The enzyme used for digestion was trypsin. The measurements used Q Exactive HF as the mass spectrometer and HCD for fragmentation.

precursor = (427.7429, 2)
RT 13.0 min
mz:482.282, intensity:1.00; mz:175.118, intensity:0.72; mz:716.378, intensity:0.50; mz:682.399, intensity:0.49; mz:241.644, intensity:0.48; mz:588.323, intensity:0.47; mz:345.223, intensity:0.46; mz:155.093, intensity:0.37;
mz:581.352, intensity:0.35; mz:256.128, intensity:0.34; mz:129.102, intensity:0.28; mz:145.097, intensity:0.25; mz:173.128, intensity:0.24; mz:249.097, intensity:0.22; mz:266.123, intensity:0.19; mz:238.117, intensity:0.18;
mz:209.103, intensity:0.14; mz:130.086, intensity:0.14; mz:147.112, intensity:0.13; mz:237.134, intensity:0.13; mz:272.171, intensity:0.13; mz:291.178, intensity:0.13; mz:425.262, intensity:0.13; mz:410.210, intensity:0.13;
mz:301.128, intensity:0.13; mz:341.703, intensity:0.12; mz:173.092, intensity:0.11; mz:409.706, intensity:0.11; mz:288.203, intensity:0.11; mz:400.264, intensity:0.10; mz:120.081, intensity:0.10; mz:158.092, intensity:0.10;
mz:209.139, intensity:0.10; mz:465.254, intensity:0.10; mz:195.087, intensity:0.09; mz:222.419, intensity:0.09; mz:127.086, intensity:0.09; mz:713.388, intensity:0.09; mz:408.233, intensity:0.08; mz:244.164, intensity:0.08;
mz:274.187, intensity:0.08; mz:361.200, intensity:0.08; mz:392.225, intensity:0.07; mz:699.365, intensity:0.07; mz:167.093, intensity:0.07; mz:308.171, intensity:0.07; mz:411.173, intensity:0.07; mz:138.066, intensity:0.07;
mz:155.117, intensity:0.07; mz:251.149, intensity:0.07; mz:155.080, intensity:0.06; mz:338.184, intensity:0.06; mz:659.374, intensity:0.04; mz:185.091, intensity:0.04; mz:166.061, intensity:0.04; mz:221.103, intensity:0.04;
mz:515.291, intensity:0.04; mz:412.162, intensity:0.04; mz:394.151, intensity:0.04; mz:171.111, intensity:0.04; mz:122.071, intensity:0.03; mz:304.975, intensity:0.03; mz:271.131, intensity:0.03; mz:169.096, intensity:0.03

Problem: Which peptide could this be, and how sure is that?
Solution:
#1 ATTVHAVR (99%)

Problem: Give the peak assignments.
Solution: a2 = 145.097; b2-H2O = 155.080; y1-NH3 = 158.092; int. AV = 171.111; b2 = 173.092; y1 = 175.118; int. HA = 209.103; int. VH-CO = 209.139; int. VH = 237.134; y4^2+ = 241.644; b3-H2O = 256.128; y2 = 274.187; y5^2+ = 291.178; int. VHA = 308.171; int. TVH = 338.184; y6^2+ = 341.703; y3 = 345.223; y7^2+ = 392.225; y4-NH3 = 465.254; y4 = 482.282; y5 = 581.352; y6 = 682.399

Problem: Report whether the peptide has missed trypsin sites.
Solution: None present.